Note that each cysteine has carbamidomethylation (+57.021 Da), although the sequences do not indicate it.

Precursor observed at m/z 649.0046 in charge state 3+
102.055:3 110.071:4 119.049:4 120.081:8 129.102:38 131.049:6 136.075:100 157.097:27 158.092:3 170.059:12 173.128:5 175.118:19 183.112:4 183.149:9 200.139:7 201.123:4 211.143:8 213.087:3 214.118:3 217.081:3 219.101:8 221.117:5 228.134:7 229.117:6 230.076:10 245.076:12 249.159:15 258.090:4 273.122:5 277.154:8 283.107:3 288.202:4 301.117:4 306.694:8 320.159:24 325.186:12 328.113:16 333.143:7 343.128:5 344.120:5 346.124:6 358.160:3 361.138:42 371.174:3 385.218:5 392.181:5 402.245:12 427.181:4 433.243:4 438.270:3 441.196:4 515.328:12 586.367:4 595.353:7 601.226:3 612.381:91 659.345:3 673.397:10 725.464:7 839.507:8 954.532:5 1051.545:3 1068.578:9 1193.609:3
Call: [Carbamyl]-LYIDETVNDNIPLNLR (confidence 0.90)
Mods: carbamylation on the N-terminus
Elemental formula: C85H137N23O29
Theoretical neutral mass: 1943.9953 Da
Error: -1.7 ppm
Share of listed intensity explained: 78%
Bond coverage: 12 of 15
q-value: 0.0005
Protein: Fibrinogen beta chain (Fgb, P14480)
Taxon: Rattus norvegicus
Precursor neutral mass: 1943.992 Da
Annotation: 102.06 (E immonium), 129.10 (a1), 136.08 (Y immonium), 157.10 (b1), 158.09 (y1-NH3), 173.13 (internal-TV-CO), 175.12 (y1), 183.11 (internal-TV-H2O), 183.15 (internal-IP-CO), 200.14 (internal-NI-CO), 201.12 (internal-TV), 211.14 (internal-IP), 214.12 (internal-VN), 217.08 (internal-DE-CO), 228.13 (internal-NI), 229.12 (internal-ID), 230.08 (internal-ND), 245.08 (internal-DE), 249.16 (internal-YI-CO), 277.15 (internal-YI), 288.20 (y2), 306.69 (y5++), 320.16 (b2), 325.19 (internal-NIP), 328.11 (internal-DET-H2O), 344.12 (internal-NDN), 346.12 (internal-DET), 358.16 (internal-IDE), 385.22 (y3-NH3), 392.18 (internal-YID), 402.25 (y3), 433.24 (b3), 438.27 (internal-NIPL), 515.33 (y4), 595.35 (y5-NH3), 612.38 (y5), 725.46 (y6), 839.51 (y7), 954.53 (y8), 1051.55 (y9-NH3), 1068.58 (y9)

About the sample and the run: This sample is of Rattus norvegicus origin. Sample conditions: method: nanoLC-MS/MS, data-dependent acquisition, label-free. Protein cleavage by trypsin.